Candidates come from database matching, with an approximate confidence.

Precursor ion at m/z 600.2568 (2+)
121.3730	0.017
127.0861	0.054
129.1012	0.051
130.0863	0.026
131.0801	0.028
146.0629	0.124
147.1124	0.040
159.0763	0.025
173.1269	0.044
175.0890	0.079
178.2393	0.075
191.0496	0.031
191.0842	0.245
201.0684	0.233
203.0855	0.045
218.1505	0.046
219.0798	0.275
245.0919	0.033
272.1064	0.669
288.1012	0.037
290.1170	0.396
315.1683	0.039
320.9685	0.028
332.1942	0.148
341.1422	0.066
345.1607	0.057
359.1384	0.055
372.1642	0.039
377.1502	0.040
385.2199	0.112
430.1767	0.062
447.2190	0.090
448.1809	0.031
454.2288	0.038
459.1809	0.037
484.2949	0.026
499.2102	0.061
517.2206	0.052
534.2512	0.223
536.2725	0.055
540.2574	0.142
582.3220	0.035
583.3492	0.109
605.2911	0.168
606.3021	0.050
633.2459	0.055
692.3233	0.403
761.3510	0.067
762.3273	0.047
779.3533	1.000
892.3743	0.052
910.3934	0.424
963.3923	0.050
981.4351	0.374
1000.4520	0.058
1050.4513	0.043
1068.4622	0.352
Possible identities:
* MSAMSSASDNAK 99%
PTMs: none
Calculated monoisotopic mass: 1198.4958 Da
Bonds covered: 11 of 11
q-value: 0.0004
From protein: Uncharacterized protein (I4F81_012240, A0ACC3CHW7)
Position in protein: 324-335
Neutral mass: 1198.499 Da
Order taken from the database: none
Ions assigned: 147.1124 (y1); 218.1505 (y2); 332.1942 (y3); 447.2190 (y4); 534.2512 (y5); 605.2911 (y6); 692.3233 (y7); 779.3533 (y8); 910.3934 (y9); 981.4351 (y10); 1068.4622 (y11); 219.0798 (b2); 290.1170 (b3); 129.1012 (y1-H2O); 130.0863 (y1-NH3); 315.1683 (y3-NH3); 517.2206 (y5-NH3); 761.3510 (y8-H2O); 762.3273 (y8-NH3); 892.3743 (y9-H2O); 1050.4513 (y11-H2O); 201.0684 (b2-H2O); 272.1064 (b3-H2O); 191.0842 (a2); 131.0801 (SA-CO internal); 159.0763 (SA internal); 175.0890 (AM-CO internal); 203.0855 (AM internal); 377.1502 (SAMS internal)

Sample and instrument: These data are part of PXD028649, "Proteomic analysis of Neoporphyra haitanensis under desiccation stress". Sample from Pyropia haitanensis. The proteins underwent trypsin digestion. The mass spectrometer used was Orbitrap Fusion Lumos, with HCD as the fragmentation method.